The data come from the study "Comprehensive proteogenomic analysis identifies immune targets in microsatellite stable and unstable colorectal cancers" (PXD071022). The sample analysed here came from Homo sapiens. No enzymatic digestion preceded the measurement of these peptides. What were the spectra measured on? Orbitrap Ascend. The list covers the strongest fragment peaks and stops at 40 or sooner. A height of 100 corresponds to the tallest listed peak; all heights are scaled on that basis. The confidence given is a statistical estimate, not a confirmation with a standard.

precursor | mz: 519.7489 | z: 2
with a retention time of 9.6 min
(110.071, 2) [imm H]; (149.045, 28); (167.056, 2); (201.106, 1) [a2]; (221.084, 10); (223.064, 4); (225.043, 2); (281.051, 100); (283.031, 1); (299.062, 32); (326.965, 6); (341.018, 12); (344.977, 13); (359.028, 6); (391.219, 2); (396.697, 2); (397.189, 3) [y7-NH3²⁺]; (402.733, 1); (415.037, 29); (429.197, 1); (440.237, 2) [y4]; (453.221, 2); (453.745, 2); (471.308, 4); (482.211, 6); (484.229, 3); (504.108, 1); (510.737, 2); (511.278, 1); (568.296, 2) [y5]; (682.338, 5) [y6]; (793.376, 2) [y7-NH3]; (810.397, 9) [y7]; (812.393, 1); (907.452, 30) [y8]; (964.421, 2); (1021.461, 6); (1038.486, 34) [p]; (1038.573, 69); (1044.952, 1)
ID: MPQNQGRHA, fairly confident, 90%
Theoretical neutral mass: 1037.4825 Da
Precursor mass error: +0.7 ppm
Share of listed intensity explained: 20%
Bonds covered: 5 of 8
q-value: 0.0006
Source protein: Protein salvador homolog 1 (SAV1, Q9H4B6)
Residues: 169-177
Organism: Homo sapiens
Order taken from the database: G6-A9